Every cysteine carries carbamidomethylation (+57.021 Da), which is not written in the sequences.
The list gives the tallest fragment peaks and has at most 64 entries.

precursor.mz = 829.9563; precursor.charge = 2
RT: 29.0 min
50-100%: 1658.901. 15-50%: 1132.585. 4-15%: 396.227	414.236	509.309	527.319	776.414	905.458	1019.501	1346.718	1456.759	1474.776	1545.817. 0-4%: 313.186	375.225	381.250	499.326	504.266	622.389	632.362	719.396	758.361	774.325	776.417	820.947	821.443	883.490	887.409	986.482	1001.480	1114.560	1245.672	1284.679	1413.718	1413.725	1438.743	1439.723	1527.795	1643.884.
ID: LAQTILNEGSKEEVK (confident)
PTMs: none
Theoretical neutral mass: 1657.8887 Da
Precursor mass error: +5.7 ppm
Bond coverage: 13 of 14
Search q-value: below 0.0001
From protein: Enoyl-CoA hydratase/isomerase family protein (D1632_04630, A0A3M7LEP0)
Fragment assignments:
  313.186 b3
  375.225 y3
  396.227 b4-H2O
  414.236 b4
  499.326 a5
  504.266 y4
  509.309 b5-H2O
  527.319 b5
  622.389 b6-H2O
  632.362 y5
  719.396 y6
  776.414 y7
  820.947 p-H2O++
  821.443 p-NH3++
  883.490 b8
  905.458 y8
  1019.501 y9
  1132.585 y10
  1245.672 y11
  1284.679 b12
  1346.718 y12
  1413.725 b13
  1456.759 y13-H2O
  1474.776 y13
  1527.795 y14-H2O
  1545.817 y14
  1658.901 p

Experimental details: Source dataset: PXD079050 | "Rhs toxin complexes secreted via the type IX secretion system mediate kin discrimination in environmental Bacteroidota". Sample from Chryseobacterium nematophagum. Conditions of this sample: material: culture supernatant (secreted proteins); time: overnight culture; extract: TCA precipitation. The peptides result from digestion with trypsin. Spectra from timsTOF HT.